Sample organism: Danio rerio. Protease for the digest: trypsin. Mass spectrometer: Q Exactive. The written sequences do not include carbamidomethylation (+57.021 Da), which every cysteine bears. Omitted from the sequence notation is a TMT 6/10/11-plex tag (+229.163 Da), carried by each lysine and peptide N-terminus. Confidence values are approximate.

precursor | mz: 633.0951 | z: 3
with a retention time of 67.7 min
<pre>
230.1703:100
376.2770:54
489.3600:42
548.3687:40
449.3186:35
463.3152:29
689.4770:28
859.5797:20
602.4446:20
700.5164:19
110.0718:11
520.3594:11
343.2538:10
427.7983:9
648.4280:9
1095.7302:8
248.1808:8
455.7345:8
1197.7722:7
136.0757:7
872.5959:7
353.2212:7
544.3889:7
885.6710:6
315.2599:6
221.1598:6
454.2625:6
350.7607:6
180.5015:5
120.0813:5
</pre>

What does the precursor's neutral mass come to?
1896.263 Da, from (m/z − 1.00728) × 3.

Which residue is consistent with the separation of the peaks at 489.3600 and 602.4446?
The step is 113.0846; leucine or isoleucine (L/I) has residue mass 113.0841 and matches it.

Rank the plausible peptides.
IKPGAIGISLIK
Estimated confidence: 0.99

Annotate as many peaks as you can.
whole tag: 230.1703
a1: 315.2599
b1: 343.2538
b2^2: 350.7607
y1: 376.2770
b4^2: 427.7983
b5^2: 463.3152
y2: 489.3600
b7^2: 548.3687
y3: 602.4446
b9^2: 648.4280
y4: 689.4770
b2: 700.5164
y6: 859.5797
b7: 1095.7302
y10: 1197.7722

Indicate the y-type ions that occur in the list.
y1, y2, y3, y4, y6 and y10.

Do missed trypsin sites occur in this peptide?
Zero.

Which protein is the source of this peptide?
Glycerol-3-phosphate dehydrogenase [NAD(+)] (gpd1c, Q7T3H5), residues 109 to 120.